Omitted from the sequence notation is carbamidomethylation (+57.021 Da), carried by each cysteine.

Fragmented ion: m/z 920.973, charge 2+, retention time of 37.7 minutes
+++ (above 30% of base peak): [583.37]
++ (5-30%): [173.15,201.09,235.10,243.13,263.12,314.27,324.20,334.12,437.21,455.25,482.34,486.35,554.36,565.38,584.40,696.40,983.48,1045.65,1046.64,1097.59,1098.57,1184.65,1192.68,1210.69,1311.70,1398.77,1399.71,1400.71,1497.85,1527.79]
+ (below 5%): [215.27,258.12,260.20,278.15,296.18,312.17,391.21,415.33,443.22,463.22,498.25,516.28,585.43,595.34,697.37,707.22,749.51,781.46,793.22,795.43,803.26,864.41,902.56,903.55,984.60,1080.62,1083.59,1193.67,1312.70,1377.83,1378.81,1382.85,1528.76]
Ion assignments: 260.20 [y2 +IK] | 486.35 [y4 +PE] | 583.37 [y5 +P] | 696.40 [y6 +I] | 795.43 [y7 +V] | 1045.65 [y9 +SY] | 1192.68 [y10 +F] | 1378.81 [y12 +GQ(+0.98)] | 263.12 [b2 +YV] | 334.12 [b3 +A] | 463.22 [b4 +E] | 243.13 [y2-NH3] | 565.38 [y5-H2O] | 235.10 [a2] | 584.40 [y5 iso1] | 697.37 [y6 iso1] | 1046.64 [y9 iso1] | 1193.67 [y10 iso1]
Best candidate: YVAEGQ(+0.98)FSYVIPPEIK, 80%
Measured neutral mass: 1839.931 Da

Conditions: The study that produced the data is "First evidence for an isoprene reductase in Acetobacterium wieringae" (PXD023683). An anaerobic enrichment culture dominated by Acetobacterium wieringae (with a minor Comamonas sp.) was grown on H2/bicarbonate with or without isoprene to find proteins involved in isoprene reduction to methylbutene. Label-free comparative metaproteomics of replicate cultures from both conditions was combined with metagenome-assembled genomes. Experimental condition: organism: enrichment culture (Acetobacterium wieringae and Comamonas sp.); material: cells; medium: H2/bicarbonate minimal medium; treatment: isoprene; time: 10 days. Enzymatic digestion was performed using trypsin. Fragmentation was carried out by HCD, with Orbitrap Fusion Lumos as the instrument. Expect fragment mass errors of up to 0.5 m/z.